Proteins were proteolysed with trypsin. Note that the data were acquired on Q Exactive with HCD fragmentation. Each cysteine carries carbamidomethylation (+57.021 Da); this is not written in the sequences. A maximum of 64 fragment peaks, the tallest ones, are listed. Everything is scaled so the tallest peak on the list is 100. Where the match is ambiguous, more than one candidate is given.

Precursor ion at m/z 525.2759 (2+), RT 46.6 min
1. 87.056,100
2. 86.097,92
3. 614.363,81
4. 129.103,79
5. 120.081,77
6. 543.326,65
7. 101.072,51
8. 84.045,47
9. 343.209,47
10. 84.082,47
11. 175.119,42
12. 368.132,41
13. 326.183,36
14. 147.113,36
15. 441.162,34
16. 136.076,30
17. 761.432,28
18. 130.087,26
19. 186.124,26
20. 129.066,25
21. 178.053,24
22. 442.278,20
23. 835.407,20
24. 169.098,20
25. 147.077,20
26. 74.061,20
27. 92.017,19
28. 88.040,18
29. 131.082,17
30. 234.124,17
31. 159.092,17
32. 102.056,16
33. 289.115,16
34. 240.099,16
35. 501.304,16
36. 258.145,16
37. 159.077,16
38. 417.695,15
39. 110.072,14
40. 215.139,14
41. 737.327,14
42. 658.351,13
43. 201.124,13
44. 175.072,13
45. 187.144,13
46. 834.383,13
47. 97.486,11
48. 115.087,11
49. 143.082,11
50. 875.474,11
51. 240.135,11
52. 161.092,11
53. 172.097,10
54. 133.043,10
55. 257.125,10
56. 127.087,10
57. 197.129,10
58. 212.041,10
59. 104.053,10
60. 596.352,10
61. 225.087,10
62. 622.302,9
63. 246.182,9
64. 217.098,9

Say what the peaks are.
87.056 [imm(N)] | 614.363 [y6] | 120.081 [imm(F)] | 543.326 [y5] | 343.209 [y3] | 175.119 [y1] | 326.183 [y3-NH3] | 761.432 [y7] | 442.278 [y4] | 147.077 [a2] | 74.061 [imm(T)] | 289.115 [b3] | 175.072 [b2] | 875.474 [y8] | 596.352 [y6-H2O]

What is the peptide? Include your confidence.
SSNFATVPAR, very high

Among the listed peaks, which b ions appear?
b2 and b3.

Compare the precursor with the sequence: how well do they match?
Referenced to the computed m/z of 525.2724, the error is +6.7 ppm.